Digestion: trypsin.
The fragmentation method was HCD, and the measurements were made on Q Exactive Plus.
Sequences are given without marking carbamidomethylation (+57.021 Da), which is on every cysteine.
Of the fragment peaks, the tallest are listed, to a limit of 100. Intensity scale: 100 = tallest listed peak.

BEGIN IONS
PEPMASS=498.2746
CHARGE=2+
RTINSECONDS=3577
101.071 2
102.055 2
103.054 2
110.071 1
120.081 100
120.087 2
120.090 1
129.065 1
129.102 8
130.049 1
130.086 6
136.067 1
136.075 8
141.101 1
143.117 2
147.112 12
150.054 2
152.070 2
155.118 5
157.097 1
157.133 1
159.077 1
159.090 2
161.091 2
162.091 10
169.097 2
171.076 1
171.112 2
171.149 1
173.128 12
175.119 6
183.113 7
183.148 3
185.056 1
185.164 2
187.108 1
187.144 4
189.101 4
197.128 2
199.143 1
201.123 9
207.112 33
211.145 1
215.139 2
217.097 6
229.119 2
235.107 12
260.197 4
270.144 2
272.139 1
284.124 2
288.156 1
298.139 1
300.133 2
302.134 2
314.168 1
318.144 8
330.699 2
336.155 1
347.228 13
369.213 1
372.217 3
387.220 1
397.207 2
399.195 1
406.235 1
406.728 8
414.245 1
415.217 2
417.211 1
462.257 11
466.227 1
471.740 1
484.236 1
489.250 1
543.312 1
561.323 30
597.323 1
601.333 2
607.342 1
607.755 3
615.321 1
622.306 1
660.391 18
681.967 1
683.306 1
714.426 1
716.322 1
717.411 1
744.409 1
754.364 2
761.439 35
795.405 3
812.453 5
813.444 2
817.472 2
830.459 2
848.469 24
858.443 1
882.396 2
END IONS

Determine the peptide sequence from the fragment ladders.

The neutral mass is 994.535 Da for the 2+ precursor at m/z 498.2746.

y ladder from the C-terminus, baseline water + proton = 19.018:
y1 147.112: +128.094 = K
y2 260.197: +113.085 = L/I
y3 347.228: +87.031 = S
y4 462.257: +115.029 = D
y5 561.323: +99.066 = V
y6 660.391: +99.068 = V
y7 761.439: +101.048 = T
y8 848.469: +87.030 = S
The whole peptide (MH+) lies 147.07 above the last y ion, matching F

The b ladder begins at 1.007 (a proton) and is read from the N-terminus:
b2 235.107: +234.100 = a gap that fits A + Y, or F + S, or H + P (order open)
b3 336.155: +101.048 = T

Peptide matched to the spectrum: FSTVVDSLK, computed mass 994.534 Da. Caveat: nothing in these steps tells L from I.

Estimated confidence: 99%
Peak assignments: y1 (147.112) | y2 (260.197) | y3 (347.228) | y4 (462.257) | y5 (561.323) | y6 (660.391) | y6^2+ (330.699) | y7 (761.439) | y8 (848.469) | b2 (235.107) | b3 (336.155) | y1-18 (129.102) | y1-17 (130.086) | y5-18 (543.312) | y7-17 (744.409) | y7-18^2+ (372.217) | y8-18 (830.459) | b2-18 (217.097) | b3-18 (318.144) | b4-18 (417.211) | a2 (207.112) | internal VV-28 (171.149) | internal TV-28 (173.128) | internal TV-18 (183.113) | internal VV (199.143) | internal TV (201.123) | internal STV-18 (270.144) | internal VDS-18 (284.124) | internal STV (288.156) | internal VDS (302.134) | internal VVD (314.168) | internal STVV (387.220) | internal TVVD (415.217) | immonium F (120.081)